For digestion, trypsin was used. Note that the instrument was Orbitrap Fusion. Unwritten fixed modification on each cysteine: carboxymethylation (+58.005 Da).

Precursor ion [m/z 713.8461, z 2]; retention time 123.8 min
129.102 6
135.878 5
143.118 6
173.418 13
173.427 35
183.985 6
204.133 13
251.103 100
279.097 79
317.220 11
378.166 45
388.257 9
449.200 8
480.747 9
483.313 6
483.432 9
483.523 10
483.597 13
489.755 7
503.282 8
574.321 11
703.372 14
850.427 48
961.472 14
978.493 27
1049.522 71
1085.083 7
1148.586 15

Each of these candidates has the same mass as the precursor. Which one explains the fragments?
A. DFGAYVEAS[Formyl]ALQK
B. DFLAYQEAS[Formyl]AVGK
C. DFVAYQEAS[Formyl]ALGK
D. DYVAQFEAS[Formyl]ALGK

D, namely DYVAQFEAS[Formyl]ALGK.

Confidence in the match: 90%
Annotated peaks:
204.133 y2
317.220 y3
388.257 y4
503.282 y5
574.321 y6
703.372 y7
850.427 y8
978.493 y9
489.755 y9(2+)
1049.522 y10
1148.586 y11
279.097 b2
378.166 b3
449.200 b4
129.102 y1-18
961.472 y9-17
480.747 y9-18(2+)
251.103 a2